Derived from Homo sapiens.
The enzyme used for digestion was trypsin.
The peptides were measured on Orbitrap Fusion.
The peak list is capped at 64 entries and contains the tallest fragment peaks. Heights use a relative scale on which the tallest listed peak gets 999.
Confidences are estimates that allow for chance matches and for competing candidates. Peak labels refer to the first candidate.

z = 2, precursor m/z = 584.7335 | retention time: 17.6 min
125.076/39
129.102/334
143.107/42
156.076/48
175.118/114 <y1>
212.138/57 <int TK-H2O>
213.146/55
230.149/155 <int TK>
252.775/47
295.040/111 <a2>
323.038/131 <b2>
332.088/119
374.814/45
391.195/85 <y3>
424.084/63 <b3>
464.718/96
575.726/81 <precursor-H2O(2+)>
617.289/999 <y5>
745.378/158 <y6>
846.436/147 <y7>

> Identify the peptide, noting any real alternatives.
C[Carboxymethyl]C[Carboxymethyl]TKPESER
Estimated confidence: 0.99

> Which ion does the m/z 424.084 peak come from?
The annotation at m/z 424.084 is b3, which stands for the first 3 residues (CCT), charge 1+.

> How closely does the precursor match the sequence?
The error is -1.0 ppm relative to the theoretical m/z of 584.7341.

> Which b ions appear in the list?
b2 and b3.

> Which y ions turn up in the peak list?
y1, y3, y5, y6 and y7.